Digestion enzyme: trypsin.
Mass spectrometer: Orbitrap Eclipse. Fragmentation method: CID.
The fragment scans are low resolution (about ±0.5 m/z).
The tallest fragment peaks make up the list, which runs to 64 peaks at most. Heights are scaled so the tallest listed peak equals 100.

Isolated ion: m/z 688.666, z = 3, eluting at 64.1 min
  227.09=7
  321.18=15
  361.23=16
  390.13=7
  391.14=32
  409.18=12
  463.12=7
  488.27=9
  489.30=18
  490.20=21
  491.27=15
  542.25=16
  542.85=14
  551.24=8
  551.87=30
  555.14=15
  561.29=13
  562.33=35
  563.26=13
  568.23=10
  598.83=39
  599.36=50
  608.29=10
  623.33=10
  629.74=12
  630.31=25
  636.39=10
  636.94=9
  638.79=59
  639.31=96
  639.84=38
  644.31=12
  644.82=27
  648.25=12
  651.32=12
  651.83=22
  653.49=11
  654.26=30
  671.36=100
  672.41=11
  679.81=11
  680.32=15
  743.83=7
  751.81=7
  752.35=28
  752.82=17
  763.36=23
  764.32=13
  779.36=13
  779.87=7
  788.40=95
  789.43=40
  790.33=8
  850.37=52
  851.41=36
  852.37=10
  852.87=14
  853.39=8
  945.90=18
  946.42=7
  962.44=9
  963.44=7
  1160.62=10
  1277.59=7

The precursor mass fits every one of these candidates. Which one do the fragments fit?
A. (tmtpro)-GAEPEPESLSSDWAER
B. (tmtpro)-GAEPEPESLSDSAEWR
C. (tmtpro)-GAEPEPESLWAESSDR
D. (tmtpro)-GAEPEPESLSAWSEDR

B = (tmtpro)-GAEPEPESLSDSAEWR. The b and y ion matches total 9 for A, 11 for B, 7 for C and 8 for D.

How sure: 99%
Identified fragments: y2 (361.23), y3 (490.20), b8-H2O(2+) (542.25), b8(2+) (551.24), y4 (561.29), b3 (562.33), b3 isotope (563.26), b9-H2O(2+) (598.83), b9(2+) (608.29), y11(2+) (638.79), y5 (648.25), b10(2+) (651.32), y13(2+) (751.81), b12(2+) (752.82), y6 (763.36), y6 isotope (764.32), b5 (788.40), b5 isotope (789.43), y7 (850.37), y7 isotope (851.41), b14(2+) (852.87), b15(2+) (945.90), y8-NH3 (946.42)